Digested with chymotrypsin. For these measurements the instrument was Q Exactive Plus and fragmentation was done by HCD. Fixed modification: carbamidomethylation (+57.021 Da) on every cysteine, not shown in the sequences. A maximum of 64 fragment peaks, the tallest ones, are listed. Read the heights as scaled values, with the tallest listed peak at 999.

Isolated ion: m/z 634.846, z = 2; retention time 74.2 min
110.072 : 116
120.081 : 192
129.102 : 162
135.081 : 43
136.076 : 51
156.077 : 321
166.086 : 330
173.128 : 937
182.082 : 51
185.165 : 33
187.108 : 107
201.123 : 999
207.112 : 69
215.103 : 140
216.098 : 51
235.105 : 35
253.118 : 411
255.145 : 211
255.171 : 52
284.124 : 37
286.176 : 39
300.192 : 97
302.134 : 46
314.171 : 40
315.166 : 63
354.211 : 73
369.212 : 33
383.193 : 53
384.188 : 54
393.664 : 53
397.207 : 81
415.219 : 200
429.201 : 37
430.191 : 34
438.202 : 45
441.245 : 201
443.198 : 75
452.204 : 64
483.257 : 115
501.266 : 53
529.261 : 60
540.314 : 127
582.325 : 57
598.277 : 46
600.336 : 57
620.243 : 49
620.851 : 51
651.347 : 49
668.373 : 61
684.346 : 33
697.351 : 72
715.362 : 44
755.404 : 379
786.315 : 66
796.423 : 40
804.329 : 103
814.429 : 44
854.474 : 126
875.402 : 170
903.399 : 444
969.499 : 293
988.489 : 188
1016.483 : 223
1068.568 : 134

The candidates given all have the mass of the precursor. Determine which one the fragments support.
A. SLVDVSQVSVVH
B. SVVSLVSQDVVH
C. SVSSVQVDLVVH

SLVDVSQVSVVH, option A. Looking at matched b and y ions, we get 13 for A, 5 for B and 5 for C.

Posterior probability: 0.99
Marked peaks: 156.08 (y1), 255.15 (y2), 354.21 (y3), 441.25 (y4), 540.31 (y5), 668.37 (y6), 755.40 (y7), 854.47 (y8), 969.50 (y9), 1068.57 (y10), 201.12 (b2), 300.19 (b3), 415.22 (b4), 651.35 (y6-NH3), 582.33 (y11-H2O²⁺), 397.21 (b4-H2O), 173.13 (a2), 187.11 (int. VS), 215.10 (int. VD), 216.10 (int. SQ), 284.12 (int. DVS-H2O), 286.18 (int. VSV), 302.13 (int. DVS), 314.17 (int. VDV), 315.17 (int. VSQ), 430.19 (int. DVSQ), 110.07 (immonium H)